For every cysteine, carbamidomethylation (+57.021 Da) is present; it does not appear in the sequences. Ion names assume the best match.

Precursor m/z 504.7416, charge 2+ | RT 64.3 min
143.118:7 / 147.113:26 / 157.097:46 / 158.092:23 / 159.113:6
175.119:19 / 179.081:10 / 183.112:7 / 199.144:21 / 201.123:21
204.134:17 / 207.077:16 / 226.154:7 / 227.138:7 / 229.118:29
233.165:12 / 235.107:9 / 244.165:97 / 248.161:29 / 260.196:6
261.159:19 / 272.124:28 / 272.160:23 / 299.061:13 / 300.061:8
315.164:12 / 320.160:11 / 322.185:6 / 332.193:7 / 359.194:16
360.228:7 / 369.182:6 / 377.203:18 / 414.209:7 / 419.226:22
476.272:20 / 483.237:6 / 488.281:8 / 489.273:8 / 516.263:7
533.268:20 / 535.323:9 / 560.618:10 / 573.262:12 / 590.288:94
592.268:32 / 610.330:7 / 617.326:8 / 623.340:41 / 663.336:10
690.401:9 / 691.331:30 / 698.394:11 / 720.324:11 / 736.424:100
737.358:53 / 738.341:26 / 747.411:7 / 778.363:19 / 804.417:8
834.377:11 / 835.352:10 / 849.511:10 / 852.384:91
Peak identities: 147.113 [y1+] | 204.134 [y2+] | 332.193 [y3+] | 419.226 [y4+] | 533.268 [y5+] | 590.288 [y6+] | 737.358 [y7+] | 369.182 [y7++] | 852.384 [y8+] | 157.097 [b1+] | 272.124 [b2+] | 315.164 [y3-NH3+] | 573.262 [y6-NH3+] | 720.324 [y7-NH3+] | 834.377 [y8-H2O+] | 835.352 [y8-NH3+]
Sequences that fit:
1) (carb)-LDFGNSQGK [99%]
Modified residues: carbamylation on the N-terminus | Elemental formula: C42H65N13O16 | Calculated mass: 1007.4672 Da | Explained intensity: 36% | Cleavages seen: 8 of 8 | From protein: Gamma-glutamylcyclotransferase (GGCT, O75223) | Taxon: Homo sapiens | Measured neutral mass: 1007.469 Da | Residues the ladder does not order: none

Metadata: The sample was obtained from Homo sapiens. Recorded for this sample: strain: NB4; material: cells; medium: RPMI-1640; method: label-free nanoLC-MS/MS, Q Exactive, Top10 HCD. Proteolytic enzyme: trypsin. Fragmentation was done with HCD.